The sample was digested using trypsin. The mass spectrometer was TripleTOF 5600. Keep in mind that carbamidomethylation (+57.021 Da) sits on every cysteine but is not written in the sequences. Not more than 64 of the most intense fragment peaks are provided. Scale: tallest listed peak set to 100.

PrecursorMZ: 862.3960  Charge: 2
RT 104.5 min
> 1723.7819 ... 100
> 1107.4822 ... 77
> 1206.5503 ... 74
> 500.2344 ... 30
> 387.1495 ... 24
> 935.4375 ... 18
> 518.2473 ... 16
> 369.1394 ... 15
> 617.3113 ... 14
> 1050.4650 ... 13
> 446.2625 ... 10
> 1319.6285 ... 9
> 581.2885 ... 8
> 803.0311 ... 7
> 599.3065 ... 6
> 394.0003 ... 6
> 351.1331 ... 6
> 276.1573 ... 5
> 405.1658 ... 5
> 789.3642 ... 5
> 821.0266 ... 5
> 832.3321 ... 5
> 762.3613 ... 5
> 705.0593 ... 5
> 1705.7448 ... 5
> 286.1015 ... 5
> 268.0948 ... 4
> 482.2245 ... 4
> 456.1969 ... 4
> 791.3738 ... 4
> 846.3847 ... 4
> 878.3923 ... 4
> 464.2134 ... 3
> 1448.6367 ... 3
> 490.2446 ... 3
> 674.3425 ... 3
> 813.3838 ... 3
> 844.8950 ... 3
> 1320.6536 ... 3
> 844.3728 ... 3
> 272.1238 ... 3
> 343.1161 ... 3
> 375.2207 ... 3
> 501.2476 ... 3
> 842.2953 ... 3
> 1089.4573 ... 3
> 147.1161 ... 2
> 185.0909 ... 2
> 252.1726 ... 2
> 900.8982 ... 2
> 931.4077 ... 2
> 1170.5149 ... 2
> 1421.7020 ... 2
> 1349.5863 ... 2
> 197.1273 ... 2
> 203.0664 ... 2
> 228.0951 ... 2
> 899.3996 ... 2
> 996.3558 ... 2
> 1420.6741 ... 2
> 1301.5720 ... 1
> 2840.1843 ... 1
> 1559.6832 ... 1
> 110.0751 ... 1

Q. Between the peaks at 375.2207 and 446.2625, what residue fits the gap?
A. They sit 71.0418 apart, and that matches alanine (A) (residue mass 71.0371).

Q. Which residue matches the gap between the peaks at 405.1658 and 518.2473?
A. A gap of 113.0815 fits leucine or isoleucine (L/I), residue mass 113.0841.

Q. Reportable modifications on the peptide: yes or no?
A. Affirmative: deamidation on Q12.

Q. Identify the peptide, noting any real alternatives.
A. DSTTIVGDGSTQ[+0.9840]DAVEK (0.95)

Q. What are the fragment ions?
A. b2 (203.07), int(VGD) (272.12), y2 (276.16), b3-H2O (286.10), y3 (375.22), b4-H2O (387.15), b4 (405.17), y4 (446.26), b5-H2O (500.23), b5 (518.25), b6-H2O (599.31), b6 (617.31), b7 (674.34), b8 (789.36), y7 (791.37), b9 (846.38), y9 (935.44), y10 (1050.47), y11-H2O (1089.46), y11 (1107.48), y12 (1206.55), y13 (1319.63), b14 (1349.59), y14 (1420.67), b15 (1448.64), b16-H2O (1559.68), parent (1723.78)

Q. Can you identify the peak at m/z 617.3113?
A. That's b6 at m/z 617.3113, in other words the first 6 residues (DSTTIV), charge 1+.

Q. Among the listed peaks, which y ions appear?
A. y2, y3, y4, y7, y9, y10, y11, y12, y13 and y14.

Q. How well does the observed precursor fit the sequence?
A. Error -1.2 ppm vs. calculated m/z 862.3971.

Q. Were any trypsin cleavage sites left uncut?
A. The peptide contains none.